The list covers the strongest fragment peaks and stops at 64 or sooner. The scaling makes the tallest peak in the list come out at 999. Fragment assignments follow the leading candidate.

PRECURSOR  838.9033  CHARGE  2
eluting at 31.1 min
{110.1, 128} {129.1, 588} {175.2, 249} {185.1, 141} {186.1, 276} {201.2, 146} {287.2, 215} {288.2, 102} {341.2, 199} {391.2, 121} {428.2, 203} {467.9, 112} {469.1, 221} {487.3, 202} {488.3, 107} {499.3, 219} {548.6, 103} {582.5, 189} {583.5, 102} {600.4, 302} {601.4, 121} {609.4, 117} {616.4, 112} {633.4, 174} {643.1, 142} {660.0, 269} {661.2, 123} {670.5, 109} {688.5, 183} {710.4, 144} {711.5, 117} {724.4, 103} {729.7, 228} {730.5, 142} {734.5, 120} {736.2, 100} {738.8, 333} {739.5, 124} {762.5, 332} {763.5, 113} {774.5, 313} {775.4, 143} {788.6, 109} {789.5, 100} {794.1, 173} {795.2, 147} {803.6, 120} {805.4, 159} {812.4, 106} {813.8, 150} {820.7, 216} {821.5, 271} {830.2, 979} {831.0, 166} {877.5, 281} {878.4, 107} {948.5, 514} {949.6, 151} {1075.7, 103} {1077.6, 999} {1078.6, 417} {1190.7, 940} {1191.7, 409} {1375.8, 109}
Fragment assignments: 175.2 = y1; 201.2 = b2; 341.2 = b4-18; 391.2 = y3; 487.3 = b5; 582.5 = b6-18; 600.4 = b6; 601.4 = b6 M+1; 616.4 = y5-17; 633.4 = y5; 660.0 = y11(2+); 688.5 = y12(2+); 738.8 = y13(2+); 762.5 = y6; 763.5 = y6 M+1; 774.5 = y14(2+); 830.2 = precursor-18(2+); 877.5 = y7; 878.4 = y7 M+1; 948.5 = y8; 949.6 = y8 M+1; 1077.6 = y9; 1078.6 = y9 M+1; 1190.7 = y10; 1191.7 = y10 M+1; 1375.8 = y12
Putative peptide: EATGKLEADELESER
Probability correct: 99%
Calculated mass: 1675.7901 Da
Backbone bonds with an ion: 12 of 14
From protein: MAG1 (MAG1, S8F4K6)
Position in protein: 226-240
Organism: Toxoplasma gondii
Measured neutral mass: 1675.792 Da
Residues whose order the peaks leave open: L11-E12, S13-E14

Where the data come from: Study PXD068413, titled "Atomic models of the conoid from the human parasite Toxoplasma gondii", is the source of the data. The sample is from Toxoplasma gondii. Proteins were proteolysed with trypsin. Spectra from Orbitrap Eclipse. Fragment tolerance: 0.5 m/z.